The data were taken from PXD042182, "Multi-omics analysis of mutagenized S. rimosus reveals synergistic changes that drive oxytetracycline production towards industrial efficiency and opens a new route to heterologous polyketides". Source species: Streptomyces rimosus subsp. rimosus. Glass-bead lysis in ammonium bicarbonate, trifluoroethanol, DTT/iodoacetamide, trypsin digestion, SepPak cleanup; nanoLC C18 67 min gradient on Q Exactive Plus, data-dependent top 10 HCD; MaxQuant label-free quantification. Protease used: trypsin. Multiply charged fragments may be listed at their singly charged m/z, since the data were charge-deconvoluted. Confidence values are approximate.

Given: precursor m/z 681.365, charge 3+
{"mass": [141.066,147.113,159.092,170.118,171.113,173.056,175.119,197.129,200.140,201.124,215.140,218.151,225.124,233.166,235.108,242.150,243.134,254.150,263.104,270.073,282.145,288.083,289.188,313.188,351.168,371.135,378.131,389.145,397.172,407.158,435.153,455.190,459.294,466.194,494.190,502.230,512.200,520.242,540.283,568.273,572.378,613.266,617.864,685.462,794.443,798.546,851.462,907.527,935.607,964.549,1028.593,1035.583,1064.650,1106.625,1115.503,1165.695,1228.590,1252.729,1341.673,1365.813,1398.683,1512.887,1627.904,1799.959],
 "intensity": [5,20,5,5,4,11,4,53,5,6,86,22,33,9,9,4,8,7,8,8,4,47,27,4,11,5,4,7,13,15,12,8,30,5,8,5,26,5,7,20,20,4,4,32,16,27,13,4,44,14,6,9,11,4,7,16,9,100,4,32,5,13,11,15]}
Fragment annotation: y1 +K at 147.113, y2 +A at 218.151, y3 +A at 289.188, y5 +GI at 459.294, y6 +I at 572.378, y7 +L at 685.462, y8 +L at 798.546, y9 +H at 935.607, y10 +E at 1064.650, y11 +T at 1165.695, y12 +S at 1252.729, y13 +I at 1365.813, y14 +F at 1512.887, y15 +D at 1627.904, y17 +GD at 1799.959, b2 +EL at 243.134, y2-H2O at 200.140, y2-NH3 at 201.124, y12-H2O(2+) at 617.864, b2-H2O at 225.124, b3-H2O at 282.145, b4-H2O at 397.172, b5-H2O at 512.200, a2 at 215.140, LG internal at 171.113, GD internal at 173.056, DF-CO internal at 235.108, GIA internal at 242.150, DF internal at 263.104, GDD internal at 288.083, GIAA internal at 313.188, DDF internal at 378.131, GDDF internal at 435.153, STEH internal at 455.190
Suggested sequence: ELGDDFISTEHLLIGIAAK
Probability: 99%
Mods: none
Molecular formula: C92H148N22O30
Bond coverage: 15 of 18
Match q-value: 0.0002
Stretches of unproven order: E1-L2, G3-D4, G15-I16